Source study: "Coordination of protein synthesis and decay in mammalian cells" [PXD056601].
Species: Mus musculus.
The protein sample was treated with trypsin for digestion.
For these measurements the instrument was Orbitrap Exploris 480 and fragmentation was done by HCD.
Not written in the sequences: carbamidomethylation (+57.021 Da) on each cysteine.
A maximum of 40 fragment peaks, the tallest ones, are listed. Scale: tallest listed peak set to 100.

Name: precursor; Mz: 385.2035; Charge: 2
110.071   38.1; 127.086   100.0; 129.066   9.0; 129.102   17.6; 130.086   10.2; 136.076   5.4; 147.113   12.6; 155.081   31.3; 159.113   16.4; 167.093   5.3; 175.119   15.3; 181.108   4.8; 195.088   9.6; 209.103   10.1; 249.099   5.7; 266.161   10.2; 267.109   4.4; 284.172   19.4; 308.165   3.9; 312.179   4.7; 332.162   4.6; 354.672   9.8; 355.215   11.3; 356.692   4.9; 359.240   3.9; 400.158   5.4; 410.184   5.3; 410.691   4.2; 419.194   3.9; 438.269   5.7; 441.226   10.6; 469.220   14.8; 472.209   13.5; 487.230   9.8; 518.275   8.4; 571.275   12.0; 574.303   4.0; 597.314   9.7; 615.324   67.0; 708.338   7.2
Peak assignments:
* 110.071 = imm(H)
* 127.086 = a2
* 129.102 = y1-H2O
* 130.086 = y1-NH3
* 136.076 = imm(Y)
* 147.113 = y1
* 155.081 = b2
* 181.108 = internal AH-CO
* 209.103 = internal AH
* 266.161 = y2-H2O
* 284.172 = y2
* 308.165 = y5++
* 332.162 = internal PYA
* 356.692 = y6++
* 469.220 = internal PYAH
* 518.275 = y4
* 615.324 = y5
Call: GPPYAHK
Confidence: 99%
Other candidates: none found
Mods: none | Error: +0.7 ppm | Share of listed intensity explained: 66% | Cleavages seen: 5 of 6 | Observed mass: 768.392 Da